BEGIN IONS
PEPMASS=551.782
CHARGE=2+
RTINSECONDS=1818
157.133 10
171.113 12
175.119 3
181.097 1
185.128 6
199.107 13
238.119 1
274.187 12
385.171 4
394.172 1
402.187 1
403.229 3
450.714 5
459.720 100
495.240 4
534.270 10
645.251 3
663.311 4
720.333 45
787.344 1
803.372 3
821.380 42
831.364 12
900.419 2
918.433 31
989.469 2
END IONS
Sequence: LAPTGEMEVR
Confidence in the match: 0.99
Chemical formula: C46H79N13O16S
Explained intensity: 95%
Bond coverage: 9 of 9
Residues whose order the peaks leave open: none
Fragment annotation:
y1: 175.119
y2: 274.187
y3: 403.229
y4: 534.270
y5: 663.311
y6: 720.333
y7: 821.380
y8: 918.433
y8++: 459.720
y9: 989.469
y9++: 495.240
b2: 185.128
y7-H2O: 803.372
y7-H2O++: 402.187
y8-H2O: 900.419
y8-H2O++: 450.714
a2: 157.133
int. PT-CO: 171.113
int. PT-H2O: 181.097
int. PT: 199.107
int. PTGE: 385.171
int. PTGEME: 645.251

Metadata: Organism of origin: Homo sapiens. Fragmented by HCD.